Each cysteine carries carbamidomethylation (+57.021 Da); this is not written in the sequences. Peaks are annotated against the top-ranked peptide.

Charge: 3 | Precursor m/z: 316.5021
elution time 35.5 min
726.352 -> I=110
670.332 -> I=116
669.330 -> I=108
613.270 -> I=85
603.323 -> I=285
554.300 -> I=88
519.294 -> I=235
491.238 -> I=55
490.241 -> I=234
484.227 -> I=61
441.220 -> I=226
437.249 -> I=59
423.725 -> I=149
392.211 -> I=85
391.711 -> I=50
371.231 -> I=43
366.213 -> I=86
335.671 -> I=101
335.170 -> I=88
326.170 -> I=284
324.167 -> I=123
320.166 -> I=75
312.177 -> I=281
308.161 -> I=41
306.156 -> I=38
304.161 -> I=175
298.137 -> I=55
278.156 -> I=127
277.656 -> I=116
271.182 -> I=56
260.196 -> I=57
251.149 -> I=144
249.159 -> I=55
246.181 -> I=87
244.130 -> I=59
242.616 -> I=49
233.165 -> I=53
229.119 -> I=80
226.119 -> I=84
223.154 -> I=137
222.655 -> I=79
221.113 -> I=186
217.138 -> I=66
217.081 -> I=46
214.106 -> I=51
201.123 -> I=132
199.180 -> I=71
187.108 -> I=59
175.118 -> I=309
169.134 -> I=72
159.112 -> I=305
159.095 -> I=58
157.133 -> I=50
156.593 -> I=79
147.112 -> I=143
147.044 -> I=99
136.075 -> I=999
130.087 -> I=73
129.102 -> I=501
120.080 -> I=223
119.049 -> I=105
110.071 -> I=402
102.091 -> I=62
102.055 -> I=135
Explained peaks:
175.118,y1 +R
304.161,y2 +E
490.241,y3 +W
603.323,y4 +L
366.213,y5 2+ +K
423.725,y6 2+ +D
217.081,b2 +TD
102.055,immonium E
Hits: {"TDKLWER": 0.90}
Chemical formula: C42H66N12O13; Calculated monoisotopic mass: 946.4872 Da; Intensity explained: 16%; Measured neutral mass: 946.484 Da

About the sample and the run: Derived from Cricetulus griseus. Sample details: strain: CHO-K1 (monoclonal antibody producing); material: cells; medium: SFM-II; treatment: temperature shift to 31 °C. The enzyme used for digestion was trypsin. Mass spectrometer: Orbitrap Eclipse. Fragmentation method: HCD.